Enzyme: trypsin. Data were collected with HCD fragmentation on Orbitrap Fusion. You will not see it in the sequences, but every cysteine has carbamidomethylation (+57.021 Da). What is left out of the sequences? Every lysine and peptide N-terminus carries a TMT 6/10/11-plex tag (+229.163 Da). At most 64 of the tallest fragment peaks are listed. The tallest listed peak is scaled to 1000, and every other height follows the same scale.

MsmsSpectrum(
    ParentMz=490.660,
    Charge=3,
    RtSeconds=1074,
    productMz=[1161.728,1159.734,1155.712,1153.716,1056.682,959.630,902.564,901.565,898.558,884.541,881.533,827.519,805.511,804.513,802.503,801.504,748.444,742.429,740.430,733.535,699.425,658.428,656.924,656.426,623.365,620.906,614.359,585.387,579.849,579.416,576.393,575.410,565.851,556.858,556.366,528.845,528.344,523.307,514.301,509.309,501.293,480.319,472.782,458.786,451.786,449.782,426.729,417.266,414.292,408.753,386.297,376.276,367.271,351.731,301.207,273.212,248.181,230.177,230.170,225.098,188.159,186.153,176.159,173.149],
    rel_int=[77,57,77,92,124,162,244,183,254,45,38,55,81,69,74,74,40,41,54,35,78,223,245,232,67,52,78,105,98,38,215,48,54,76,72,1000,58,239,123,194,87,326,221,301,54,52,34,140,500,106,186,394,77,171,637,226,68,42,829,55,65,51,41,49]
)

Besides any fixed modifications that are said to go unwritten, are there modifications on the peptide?
No modifications to list.

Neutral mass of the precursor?
Neutral mass = 3 × (m/z − 1.00728) = 1468.958 Da.

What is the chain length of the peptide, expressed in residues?
The peptide has 7 residues.

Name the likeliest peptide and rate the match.
ALPPEKK
Probability correct: 0.99
Other candidates: nothing close

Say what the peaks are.
230.17 [cleaved tag] | 273.21 [a1] | 301.21 [b1] | 367.27 [y2^2] | 376.28 [y1] | 386.30 [a2] | 414.29 [b2] | 480.32 [y4^2] | 528.85 [y5^2] | 585.39 [y6^2] | 733.54 [y2] | 959.63 [y4] | 1056.68 [y5]

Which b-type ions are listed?
b1 and b2.

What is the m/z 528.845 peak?
That peak, m/z 528.845, is y5^2: the last 5 residues (PPEKK), charge 2+.

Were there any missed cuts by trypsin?
The missed-cleavage count is 1, with no cut after K6.